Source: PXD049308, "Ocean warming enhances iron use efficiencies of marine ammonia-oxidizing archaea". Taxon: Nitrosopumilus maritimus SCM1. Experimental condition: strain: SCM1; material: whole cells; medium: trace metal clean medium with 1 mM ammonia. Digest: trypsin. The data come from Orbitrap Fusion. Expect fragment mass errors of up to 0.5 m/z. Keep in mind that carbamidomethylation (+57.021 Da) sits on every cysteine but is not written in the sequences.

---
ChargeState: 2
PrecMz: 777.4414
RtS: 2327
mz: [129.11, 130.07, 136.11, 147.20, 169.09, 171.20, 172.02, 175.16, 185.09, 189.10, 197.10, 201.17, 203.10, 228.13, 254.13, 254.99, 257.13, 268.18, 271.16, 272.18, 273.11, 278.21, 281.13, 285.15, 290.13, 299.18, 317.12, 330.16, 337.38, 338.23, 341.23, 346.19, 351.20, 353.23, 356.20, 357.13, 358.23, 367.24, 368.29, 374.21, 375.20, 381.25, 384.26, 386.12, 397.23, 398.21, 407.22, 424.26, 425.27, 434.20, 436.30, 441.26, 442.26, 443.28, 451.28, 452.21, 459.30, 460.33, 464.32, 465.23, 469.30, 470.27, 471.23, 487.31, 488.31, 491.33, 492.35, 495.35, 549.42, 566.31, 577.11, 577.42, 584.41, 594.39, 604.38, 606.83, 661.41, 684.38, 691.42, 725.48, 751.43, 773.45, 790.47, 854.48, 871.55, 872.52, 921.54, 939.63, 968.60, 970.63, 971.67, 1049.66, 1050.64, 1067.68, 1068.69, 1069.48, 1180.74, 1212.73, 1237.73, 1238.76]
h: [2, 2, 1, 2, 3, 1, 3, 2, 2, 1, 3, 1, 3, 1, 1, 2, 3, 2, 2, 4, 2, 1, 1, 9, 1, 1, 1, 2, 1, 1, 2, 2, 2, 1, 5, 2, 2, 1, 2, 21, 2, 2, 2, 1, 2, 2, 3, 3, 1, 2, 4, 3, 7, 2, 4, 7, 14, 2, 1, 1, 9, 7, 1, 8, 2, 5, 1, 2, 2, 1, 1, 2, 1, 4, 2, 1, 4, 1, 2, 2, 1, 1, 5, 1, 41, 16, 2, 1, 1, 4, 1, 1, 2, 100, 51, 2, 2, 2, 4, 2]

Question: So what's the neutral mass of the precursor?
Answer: It is 1552.868 Da, since (m/z − 1.00728) × 2 gives that value.

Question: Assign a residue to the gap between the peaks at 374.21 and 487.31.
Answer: Here the gap is 113.10, a match for leucine or isoleucine (L/I) with its residue mass of 113.08.

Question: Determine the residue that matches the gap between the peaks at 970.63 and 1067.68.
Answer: For a gap of 97.05, the match is proline (P), with residue mass 97.05.

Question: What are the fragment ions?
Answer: 147.20 y1, 491.33 y4, 661.41 y6, 871.55 y8, 436.30 y8^2+, 970.63 y9, 1067.68 y10, 1180.74 y11, 1237.73 y12, 203.10 b2, 374.21 b4, 487.31 b5, 130.07 y1-NH3, 356.20 b4-H2O, 469.30 b5-H2O, 459.30 a5, 375.20 b4 M+1, 488.31 b5 M+1, 492.35 y4 M+1, 872.52 y8 M+1, 971.67 y9 M+1, 1068.69 y10 M+1, 1238.76 y12 M+1

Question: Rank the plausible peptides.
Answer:
1. TTNGLPVPLGINVMK (0.99)

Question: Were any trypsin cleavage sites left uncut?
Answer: There are none.

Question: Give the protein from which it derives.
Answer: 1,4-dihydroxy-6-naphtoate synthase (mqnD, A9A4F3), residues 170 to 184.